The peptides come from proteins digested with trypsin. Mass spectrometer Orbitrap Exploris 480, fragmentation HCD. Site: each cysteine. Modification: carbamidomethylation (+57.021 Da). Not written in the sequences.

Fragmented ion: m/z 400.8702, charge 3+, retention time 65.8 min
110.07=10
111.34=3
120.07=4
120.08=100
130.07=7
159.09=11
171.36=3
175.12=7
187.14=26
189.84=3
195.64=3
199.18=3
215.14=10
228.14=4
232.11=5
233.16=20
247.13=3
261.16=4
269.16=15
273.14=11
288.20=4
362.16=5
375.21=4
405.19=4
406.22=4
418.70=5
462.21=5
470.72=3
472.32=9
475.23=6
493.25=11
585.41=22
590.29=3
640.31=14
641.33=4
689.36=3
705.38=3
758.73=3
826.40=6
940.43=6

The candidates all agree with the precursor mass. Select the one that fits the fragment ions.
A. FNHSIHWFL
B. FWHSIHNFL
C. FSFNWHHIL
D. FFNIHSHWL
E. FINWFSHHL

Candidate E. For the b and y ions, the match counts are 0 for A, 0 for B, 1 for C, 0 for D and 10 for E.

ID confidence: 0.99
Assignments:
y2	269.16
y3	406.22
y4	493.25
y4++	247.13
y5	640.31
y6	826.40
y7	940.43
y7++	470.72
b2	261.16
b3	375.21
y7-NH3++	462.21
a2	233.16
int(IN)	228.14
int(SHH)	362.16
immonium H	110.07
immonium F	120.08
immonium W	159.09